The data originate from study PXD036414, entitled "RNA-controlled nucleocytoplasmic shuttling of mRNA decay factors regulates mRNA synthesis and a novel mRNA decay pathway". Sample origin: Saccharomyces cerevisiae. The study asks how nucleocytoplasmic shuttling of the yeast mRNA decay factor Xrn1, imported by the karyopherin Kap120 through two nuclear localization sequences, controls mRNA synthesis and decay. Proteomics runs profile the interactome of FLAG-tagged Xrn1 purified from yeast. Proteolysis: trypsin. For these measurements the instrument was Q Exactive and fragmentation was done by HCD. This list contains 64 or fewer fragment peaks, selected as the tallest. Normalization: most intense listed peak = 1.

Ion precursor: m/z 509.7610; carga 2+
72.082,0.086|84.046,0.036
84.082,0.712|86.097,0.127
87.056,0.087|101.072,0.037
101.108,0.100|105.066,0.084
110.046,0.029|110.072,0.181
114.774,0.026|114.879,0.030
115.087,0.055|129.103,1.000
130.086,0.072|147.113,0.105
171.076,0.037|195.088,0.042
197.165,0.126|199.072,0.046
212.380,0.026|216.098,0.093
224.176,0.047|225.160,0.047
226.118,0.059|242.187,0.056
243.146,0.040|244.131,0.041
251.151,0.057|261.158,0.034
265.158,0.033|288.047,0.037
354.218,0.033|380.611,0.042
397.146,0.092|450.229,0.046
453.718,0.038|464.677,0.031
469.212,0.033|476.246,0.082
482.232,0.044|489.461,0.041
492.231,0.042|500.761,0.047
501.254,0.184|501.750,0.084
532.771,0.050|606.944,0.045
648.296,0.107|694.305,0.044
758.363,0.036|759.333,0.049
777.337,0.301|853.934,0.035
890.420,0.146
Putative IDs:
#1 KIEGDTNNK (firm, 99%)
Mods: none
Formula: C41H71N13O17
Calculated monoisotopic mass: 1017.5091 Da
Error: -1.6 ppm
Protein's organism: Saccharomyces cerevisiae
Peaks accounted for: 129.103 = y1-18, 84.082 = immonium K-17, 777.337 = y7, 501.254 = p-17^2+, 890.420 = y8, 86.097 = immonium L/I, 648.296 = y6, 147.113 = y1, 101.108 = a1, 87.056 = immonium N, 476.246 = y4, 130.086 = y1-17, 242.187 = b2, 759.333 = y7-18, 500.761 = p-18^2+, 225.160 = b2-17, 224.176 = b2-18, 244.131 = y2-17, 243.146 = y2-18, 758.363 = b7, 84.046 = immonium E-18, 261.158 = y2